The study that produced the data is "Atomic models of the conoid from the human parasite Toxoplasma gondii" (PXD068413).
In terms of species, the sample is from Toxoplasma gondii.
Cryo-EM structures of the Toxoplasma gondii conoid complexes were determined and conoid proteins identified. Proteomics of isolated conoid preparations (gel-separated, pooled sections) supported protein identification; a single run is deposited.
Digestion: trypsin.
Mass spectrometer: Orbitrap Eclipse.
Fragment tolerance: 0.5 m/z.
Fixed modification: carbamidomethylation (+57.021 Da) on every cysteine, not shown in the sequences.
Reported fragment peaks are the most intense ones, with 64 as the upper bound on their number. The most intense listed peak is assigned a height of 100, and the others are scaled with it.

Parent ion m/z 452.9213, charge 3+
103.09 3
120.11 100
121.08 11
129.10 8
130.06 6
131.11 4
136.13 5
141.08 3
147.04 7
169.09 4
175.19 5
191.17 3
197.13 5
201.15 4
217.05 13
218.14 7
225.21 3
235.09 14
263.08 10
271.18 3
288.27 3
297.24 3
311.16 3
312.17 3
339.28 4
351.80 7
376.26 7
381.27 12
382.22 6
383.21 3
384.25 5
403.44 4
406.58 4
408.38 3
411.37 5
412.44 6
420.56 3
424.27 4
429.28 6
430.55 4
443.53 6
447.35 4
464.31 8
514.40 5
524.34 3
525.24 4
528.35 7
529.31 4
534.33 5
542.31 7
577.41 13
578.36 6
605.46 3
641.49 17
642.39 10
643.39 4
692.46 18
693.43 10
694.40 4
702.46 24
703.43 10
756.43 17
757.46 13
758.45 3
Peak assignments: y1 (147.04), y6 (534.33), y7 (605.46), y8 (702.46), b6 (542.31), b2-H2O (141.08), y8+i (703.43)
Interpretation: SAGVNIIPASTGAAK, probability 99%
Chemical formula: C58H101N17O20
Monoisotopic mass: 1355.7409 Da
Precursor mass error: +0.9 ppm
Explained intensity: 11%
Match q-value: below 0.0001
From protein: Glyceraldehyde-3-phosphate dehydrogenase (GAPDH1, A0A125YJ40)
Residues: 352-366
Protein's organism: Toxoplasma gondii
Precursor neutral mass: 1355.742 Da